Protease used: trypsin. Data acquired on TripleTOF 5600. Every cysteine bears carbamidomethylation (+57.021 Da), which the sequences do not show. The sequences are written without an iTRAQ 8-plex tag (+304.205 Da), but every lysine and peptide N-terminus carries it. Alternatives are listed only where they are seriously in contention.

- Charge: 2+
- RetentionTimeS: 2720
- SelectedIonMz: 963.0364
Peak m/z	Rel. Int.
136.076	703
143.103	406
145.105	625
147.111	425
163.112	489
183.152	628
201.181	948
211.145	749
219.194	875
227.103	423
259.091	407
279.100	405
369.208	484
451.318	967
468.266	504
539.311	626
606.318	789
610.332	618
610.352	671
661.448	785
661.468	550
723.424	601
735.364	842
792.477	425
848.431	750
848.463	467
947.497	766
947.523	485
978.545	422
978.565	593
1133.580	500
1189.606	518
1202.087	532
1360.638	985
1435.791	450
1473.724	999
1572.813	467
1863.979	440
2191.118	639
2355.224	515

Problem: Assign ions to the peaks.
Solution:
ion	m/z
y1	451.32
b3	735.36
b2	606.32
y3	661.45
b4	848.43
y7 2+	539.31
y6	978.57
b7	1133.58
b5	947.52

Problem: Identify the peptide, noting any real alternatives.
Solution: WDELVGEMPLK (high)

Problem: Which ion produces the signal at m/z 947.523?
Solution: The annotation at m/z 947.523 is b5, which stands for the first 5 residues (WDELV), charge 1+.

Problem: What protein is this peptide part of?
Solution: Alkaline/neutral invertase (DS421_19g666290, A0A6B9VFP4), residues 414 to 424 (shared; other genes: 1).